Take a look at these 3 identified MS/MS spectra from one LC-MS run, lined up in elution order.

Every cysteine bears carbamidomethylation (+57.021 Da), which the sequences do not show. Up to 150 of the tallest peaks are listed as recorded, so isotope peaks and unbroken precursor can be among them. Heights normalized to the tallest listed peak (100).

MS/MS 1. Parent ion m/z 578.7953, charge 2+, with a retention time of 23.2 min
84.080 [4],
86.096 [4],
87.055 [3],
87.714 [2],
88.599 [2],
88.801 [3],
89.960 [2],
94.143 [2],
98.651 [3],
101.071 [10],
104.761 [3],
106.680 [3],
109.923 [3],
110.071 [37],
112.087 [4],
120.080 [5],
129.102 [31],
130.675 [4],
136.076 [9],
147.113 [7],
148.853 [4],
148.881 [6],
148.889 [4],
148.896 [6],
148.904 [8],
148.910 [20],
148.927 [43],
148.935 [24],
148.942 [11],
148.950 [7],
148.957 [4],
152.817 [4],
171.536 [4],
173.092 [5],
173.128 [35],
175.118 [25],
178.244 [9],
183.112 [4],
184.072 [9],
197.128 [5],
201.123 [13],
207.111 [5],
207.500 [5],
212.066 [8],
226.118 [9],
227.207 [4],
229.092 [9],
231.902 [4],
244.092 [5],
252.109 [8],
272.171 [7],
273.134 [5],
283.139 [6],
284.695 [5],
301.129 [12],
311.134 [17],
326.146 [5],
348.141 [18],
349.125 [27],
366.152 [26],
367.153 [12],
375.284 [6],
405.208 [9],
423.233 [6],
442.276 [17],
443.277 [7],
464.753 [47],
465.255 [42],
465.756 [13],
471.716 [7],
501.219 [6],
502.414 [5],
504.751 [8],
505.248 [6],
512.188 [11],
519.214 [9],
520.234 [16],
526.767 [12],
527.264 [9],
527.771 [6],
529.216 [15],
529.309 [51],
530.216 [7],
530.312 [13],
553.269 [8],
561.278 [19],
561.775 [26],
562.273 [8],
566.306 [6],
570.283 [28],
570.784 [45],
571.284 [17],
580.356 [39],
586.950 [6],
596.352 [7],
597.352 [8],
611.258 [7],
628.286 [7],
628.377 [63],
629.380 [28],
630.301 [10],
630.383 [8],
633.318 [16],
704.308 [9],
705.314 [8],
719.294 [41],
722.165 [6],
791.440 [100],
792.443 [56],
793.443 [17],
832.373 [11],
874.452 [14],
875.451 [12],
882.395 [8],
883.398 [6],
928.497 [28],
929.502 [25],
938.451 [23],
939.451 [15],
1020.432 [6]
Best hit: NNHYVSGPLR
ID confidence: 99%
Monoisotopic mass: 1155.5785 Da | Bonds covered: 6 of 9 | Measured neutral mass: 1155.576 Da
Fragment annotation: y(7)+ (791.440) | y(6)+ (628.377) | y(7)+ isotope (792.443) | y(5)+ (529.309) | y(8)++ (464.753) | y(8)++ isotope (465.255) | immonium H (110.071) | y(6)+ isotope (629.380) | parent-NH3++ (570.283) | y(8)+ (928.497) | b(3)-NH3+ (349.125) | b(3)+ (366.152) | y(8)+ isotope (929.502) | y(1)+ (175.118) | b(3)-H2O+ (348.141) | y(7)+ 2nd isotope (793.443) | y(4)+ (442.276) | b(4)+ (529.216) | y(5)+ isotope (530.312) | y(8)++ 2nd isotope (465.756) | int(HY) (301.129) | b(3)+ isotope (367.153) | b(4)-NH3+ (512.188) | immonium Y (136.076) | b(2)+ (229.092) | int(NH) (252.109) | y(6)+ 2nd isotope (630.383) | b(2)-NH3+ (212.066) | b(4)+ isotope (530.216) | b(5)+ (628.286) | b(5)-NH3+ (611.258) | y(4)+ isotope (443.277) | a(4)+ (501.219) | int(HY-CO) (273.134) | immonium L/I (86.096) | immonium R-NH3 (112.087) | a(1)+ (87.055)

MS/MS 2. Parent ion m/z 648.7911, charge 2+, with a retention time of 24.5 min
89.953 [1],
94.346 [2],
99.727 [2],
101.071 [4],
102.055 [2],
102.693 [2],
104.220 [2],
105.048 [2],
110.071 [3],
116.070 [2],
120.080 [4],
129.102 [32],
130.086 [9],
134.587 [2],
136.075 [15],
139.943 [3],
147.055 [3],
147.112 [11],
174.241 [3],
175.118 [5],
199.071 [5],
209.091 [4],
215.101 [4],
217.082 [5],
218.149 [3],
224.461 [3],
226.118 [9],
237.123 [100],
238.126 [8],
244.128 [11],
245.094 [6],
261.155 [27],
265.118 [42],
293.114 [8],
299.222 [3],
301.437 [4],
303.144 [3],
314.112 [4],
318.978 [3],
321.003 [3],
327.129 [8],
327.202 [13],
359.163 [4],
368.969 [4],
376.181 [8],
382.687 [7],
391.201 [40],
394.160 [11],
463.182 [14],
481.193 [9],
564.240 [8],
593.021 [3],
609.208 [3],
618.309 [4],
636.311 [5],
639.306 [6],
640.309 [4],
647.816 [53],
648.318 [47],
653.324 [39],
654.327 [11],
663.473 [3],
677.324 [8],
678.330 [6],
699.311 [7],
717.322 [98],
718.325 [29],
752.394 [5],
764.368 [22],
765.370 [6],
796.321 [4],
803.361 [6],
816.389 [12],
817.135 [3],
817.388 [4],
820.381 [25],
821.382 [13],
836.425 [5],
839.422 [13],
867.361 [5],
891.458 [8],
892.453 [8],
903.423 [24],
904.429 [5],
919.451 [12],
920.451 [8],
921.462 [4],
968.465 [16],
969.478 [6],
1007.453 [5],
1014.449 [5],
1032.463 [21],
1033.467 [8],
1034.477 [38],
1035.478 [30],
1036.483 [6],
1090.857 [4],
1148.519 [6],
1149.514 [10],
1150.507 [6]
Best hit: TYESVPNDPM[+15.9949]K
ID confidence: 99%
Monoisotopic mass: 1295.5704 Da | Bonds covered: 6 of 10 | Measured neutral mass: 1295.568 Da
Fragment annotation: a(2)+ (237.123) | y(6)+ (717.322) | b(2)+ (265.118) | y(3)+ (391.201) | y(6)-CH4SO+ (653.324) | y(1)-H2O+ (129.102) | y(6)+ isotope (718.325) | y(8)+ (903.423) | y(9)+ (1032.463) | y(9)-CH4SO+ (968.465) | immonium Y (136.075) | b(4)-H2O+ (463.182) | y(3)-CH4SO+ (327.202) | y(8)-CH4SO+ (839.422) | y(7)+ (816.389) | y(6)-CH4SO+ isotope (654.327) | b(3)+ (394.160) | y(1)+ (147.112) | y(1)-NH3+ (130.086) | b(4)+ (481.193) | int(YE) (293.114) | y(9)+ isotope (1033.467) | int(PND) (327.129) | a(2)+ isotope (238.126) | y(6)-H2O+ (699.311) | int(PM[+15.9949]) (245.094) | y(8)+ isotope (904.429) | y(7)-CH4SO+ (752.394) | int(ES-H2O) (199.071) | y(9)-H2O+ (1014.449) | int(ES) (217.082) | y(6)++ (359.163) | y(7)+ isotope (817.388) | immonium E (102.055)

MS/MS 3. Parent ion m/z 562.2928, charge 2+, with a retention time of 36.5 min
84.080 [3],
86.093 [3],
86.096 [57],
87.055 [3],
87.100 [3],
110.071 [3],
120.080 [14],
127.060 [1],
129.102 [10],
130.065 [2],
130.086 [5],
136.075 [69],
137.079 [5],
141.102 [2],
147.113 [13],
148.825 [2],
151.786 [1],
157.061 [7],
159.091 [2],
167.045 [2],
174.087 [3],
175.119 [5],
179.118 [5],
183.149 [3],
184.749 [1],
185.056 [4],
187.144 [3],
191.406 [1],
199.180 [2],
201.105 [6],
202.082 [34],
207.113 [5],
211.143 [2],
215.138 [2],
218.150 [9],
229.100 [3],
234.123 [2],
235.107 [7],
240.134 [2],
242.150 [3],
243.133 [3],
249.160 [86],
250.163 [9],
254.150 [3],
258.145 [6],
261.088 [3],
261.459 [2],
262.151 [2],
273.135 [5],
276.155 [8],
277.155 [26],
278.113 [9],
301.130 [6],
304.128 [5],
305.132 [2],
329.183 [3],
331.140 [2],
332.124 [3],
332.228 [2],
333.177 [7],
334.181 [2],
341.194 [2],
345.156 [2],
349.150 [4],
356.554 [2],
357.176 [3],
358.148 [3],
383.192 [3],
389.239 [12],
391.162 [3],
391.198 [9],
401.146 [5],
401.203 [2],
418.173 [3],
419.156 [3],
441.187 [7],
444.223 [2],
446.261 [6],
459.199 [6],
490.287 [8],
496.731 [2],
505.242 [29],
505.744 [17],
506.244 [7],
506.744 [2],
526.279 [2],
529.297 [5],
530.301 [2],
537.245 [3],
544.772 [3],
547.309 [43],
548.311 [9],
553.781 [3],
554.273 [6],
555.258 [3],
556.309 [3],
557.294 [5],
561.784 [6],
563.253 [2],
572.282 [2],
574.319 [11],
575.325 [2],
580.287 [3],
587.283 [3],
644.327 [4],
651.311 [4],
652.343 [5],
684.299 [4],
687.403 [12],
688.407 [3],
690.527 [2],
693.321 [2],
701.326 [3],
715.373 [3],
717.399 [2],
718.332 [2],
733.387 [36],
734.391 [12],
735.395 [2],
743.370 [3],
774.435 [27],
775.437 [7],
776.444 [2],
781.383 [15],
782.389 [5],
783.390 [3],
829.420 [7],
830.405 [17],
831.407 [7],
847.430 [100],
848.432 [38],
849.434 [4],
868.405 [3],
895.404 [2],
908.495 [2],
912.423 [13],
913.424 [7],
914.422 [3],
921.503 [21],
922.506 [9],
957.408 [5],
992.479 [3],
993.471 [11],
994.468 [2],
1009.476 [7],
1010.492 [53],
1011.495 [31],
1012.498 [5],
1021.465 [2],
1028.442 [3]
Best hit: IYNWGTLEK
ID confidence: 99%
Monoisotopic mass: 1122.5710 Da | Bonds covered: 8 of 8 | Measured neutral mass: 1122.571 Da
Fragment annotation: y(7)+ (847.430) | a(2)+ (249.160) | immonium Y (136.075) | immonium L/I (86.096) | y(8)+ (1010.492) | y(5)+ (547.309) | y(7)+ isotope (848.432) | y(6)+ (733.387) | y(8)+ isotope (1011.495) | b(2)+ (277.155) | y(1)+ (147.113) | y(6)+ isotope (734.391) | y(3)+ (389.239) | y(8)-NH3+ (993.471) | y(1)-H2O+ (129.102) | b(3)+ (391.198) | y(5)+ isotope (548.311) | a(2)+ isotope (250.163) | int(YN) (278.113) | y(2)+ (276.155) | y(4)+ (490.287) | y(7)-H2O+ (829.420) | int(NW) (301.130) | int(NWGT) (459.199) | y(2)-H2O+ (258.145) | y(5)-H2O+ (529.297) | y(1)-NH3+ (130.086) | int(NW-CO) (273.135) | immonium Y isotope (137.079) | y(8)+ 2nd isotope (1012.498) | y(7)+ 2nd isotope (849.434) | int(TL-CO) (187.144) | int(LE) (243.133) | y(6)-H2O+ (715.373) | int(NWG) (358.148) | y(8)-H2O+ (992.479) | immonium L/I isotope (87.100) | parent-NH3++ (553.781) | immonium N (87.055) | immonium K-NH3 (84.080) | immonium W (159.091) | int(GTLE) (401.203) | y(8)-NH3+ isotope (994.468) | y(5)-H2O+ isotope (530.301) | int(WGT) (345.156) | y(6)+ 2nd isotope (735.395) | int(TL) (215.138)
Probable second peptide in the scan: SNFSIQLDAK [z=2] - b(2)+ (202.082) | y(2)+ (218.150) | y(3)+ (333.177) | b(3)+ (349.150) | y(4)+ (446.261) | y(5)+ (574.319) | y(6)+ (687.403) | y(7)+ (774.435) | y(8)+ (921.503)

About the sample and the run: Origin (species): Prevotella intermedia ATCC 25611 = DSM 20706. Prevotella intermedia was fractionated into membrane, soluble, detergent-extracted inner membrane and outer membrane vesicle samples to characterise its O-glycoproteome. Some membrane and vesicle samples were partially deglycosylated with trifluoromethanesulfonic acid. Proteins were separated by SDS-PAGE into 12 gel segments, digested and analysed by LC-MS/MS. Sample conditions: strain: ATCC 25611. Protein cleavage by trypsin. The instrument was Orbitrap Fusion Lumos.